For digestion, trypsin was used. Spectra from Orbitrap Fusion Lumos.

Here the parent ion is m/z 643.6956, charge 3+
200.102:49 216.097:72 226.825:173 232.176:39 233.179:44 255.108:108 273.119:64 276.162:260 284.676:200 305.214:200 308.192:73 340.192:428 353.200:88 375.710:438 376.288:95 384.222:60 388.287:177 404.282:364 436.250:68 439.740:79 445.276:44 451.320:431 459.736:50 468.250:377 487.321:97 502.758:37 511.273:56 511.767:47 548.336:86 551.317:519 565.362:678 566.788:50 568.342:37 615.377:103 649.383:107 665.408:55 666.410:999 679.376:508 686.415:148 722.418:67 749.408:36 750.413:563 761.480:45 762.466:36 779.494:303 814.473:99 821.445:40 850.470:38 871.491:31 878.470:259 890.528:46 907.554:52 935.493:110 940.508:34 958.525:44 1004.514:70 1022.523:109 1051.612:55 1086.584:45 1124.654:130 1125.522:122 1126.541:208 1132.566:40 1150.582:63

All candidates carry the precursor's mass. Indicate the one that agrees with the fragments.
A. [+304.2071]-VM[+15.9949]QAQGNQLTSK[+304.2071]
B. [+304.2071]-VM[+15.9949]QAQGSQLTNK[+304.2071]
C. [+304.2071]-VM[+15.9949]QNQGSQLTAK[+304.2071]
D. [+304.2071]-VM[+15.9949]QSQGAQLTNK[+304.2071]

Answer: B

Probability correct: 99%
Marked peaks:
y1	451.320
y2	565.362
y3	666.410
y4	779.494
y5	907.554
y7	1051.612
b1	404.282
b2	551.317
b3	679.376
b4	750.413
b5	878.470
b6	935.493
b7	1022.523
b8	1150.582
y2-NH3	548.336
y3-NH3	649.383
y4-H2O	761.480
y4-NH3	762.466
y5-NH3	890.528
y5-H2O++	445.276
b2-CH4SO	487.321
b3-CH4SO	615.377
b4-CH4SO	686.415
b5-CH4SO	814.473
b6-CH4SO	871.491
b7-CH4SO	958.525
b7-H2O	1004.514
b8-CH4SO	1086.584
b8-H2O	1132.566
a1	376.288
a4	722.418
internal QA	200.102
internal SQ	216.097
internal QGS-H2O	255.108
internal QGS	273.119
intact tag	305.214